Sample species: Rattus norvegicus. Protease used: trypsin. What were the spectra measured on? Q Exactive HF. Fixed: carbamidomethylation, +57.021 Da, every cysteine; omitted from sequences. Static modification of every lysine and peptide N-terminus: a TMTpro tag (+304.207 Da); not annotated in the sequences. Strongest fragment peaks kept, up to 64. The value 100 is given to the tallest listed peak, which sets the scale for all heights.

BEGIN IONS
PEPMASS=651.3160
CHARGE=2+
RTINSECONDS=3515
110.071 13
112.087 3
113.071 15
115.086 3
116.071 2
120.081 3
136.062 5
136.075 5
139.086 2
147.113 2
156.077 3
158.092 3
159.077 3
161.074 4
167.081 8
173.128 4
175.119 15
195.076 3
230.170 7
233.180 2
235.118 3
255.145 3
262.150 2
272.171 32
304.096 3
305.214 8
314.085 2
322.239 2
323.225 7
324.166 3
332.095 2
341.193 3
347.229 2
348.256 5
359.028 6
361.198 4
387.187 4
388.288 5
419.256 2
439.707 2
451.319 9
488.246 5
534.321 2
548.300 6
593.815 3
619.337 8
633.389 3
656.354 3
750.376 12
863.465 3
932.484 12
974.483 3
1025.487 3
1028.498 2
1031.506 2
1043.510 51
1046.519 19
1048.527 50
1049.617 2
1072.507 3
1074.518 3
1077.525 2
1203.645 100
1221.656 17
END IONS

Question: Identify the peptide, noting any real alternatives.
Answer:
#1 NEAMLS[+79.9663]PR: 99%

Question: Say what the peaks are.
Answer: 112.087: imm. R-NH3, 158.092: y_1-NH3, 175.119: y_1, 255.145: y_2-NH3, 272.171: y_2, 305.214: tag ion, 341.193: y_3-H3PO4, 419.256: b_1, 548.300: b_2, 619.337: b_3, 656.354: y_6-H3PO4, 750.376: b_4, 863.465: b_5, 932.484: b_6-H3PO4

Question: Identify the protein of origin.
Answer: Retinoblastoma-like protein 2 (Rbl2, O55081), residues 1059 to 1066.

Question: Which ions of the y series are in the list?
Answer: y1 and y2.